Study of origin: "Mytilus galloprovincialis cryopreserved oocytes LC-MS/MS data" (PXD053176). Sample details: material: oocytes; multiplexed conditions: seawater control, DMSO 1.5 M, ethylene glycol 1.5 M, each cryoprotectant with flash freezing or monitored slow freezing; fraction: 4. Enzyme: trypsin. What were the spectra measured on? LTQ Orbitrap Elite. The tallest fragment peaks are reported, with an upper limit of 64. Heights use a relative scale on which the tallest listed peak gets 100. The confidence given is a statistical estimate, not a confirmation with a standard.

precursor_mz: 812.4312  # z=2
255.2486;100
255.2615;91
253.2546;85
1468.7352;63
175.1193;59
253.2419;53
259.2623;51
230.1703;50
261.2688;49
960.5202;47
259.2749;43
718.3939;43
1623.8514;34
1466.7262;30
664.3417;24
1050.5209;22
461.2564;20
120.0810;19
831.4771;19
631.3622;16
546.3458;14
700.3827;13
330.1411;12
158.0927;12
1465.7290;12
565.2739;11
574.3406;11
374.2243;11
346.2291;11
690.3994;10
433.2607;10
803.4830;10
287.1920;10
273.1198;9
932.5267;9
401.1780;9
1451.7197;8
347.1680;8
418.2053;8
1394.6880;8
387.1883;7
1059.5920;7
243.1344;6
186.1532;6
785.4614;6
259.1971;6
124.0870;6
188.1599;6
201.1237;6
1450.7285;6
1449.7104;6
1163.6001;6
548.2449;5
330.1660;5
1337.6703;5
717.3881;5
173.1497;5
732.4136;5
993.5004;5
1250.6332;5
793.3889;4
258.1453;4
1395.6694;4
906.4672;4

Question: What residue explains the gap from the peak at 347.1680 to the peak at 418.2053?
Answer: The interval measures 71.0373 and matches alanine (A), residue mass 71.0371.

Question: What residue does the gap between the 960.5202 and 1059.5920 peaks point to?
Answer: Measured gap 99.0718 versus residue mass 99.0684: a match to valine (V).

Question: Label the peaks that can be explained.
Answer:
- y1, 175.1193
- y3, 347.1680
- y4, 418.2053
- y5, 565.2739
- y6, 664.3417
- y7, 793.3889
- y8, 906.4672
- y9, 993.5004
- y10, 1050.5209
- y11, 1163.6001
- y12, 1250.6332
- y13, 1337.6703
- b1, 287.1920
- b2, 374.2243
- b3, 461.2564
- b4, 574.3406
- b5, 631.3622
- b6, 718.3939
- b7, 831.4771
- b8, 960.5202
- b9, 1059.5920
- y1-NH3, 158.0927
- y2-NH3, 273.1198
- y3-NH3, 330.1411
- y4-NH3, 401.1780
- y5-NH3, 548.2449
- b6-H2O, 700.3827
- a1, 259.1971
- a2, 346.2291
- a3, 433.2607
- a4, 546.3458
- a6, 690.3994
- a7, 803.4830
- a8, 932.5267
- parent, 1623.8514
- internal SIG, 258.1453
- internal SLE, 330.1660
- internal GSLE, 387.1883
- Imm-F, 120.0810
- intact tag, 230.1703

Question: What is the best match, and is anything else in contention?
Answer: (tmt)-GSSIGSLEVFAGDR
Posterior probability: 99%

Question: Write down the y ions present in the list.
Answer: y1, y3, y4, y5, y6, y7, y8, y9, y10, y11, y12 and y13.

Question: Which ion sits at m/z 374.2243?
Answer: The peak at m/z 374.2243 comes from b2, that is, the first 2 residues (GS), charge 1+.

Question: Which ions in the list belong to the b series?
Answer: b1, b2, b3, b4, b5, b6, b7, b8 and b9.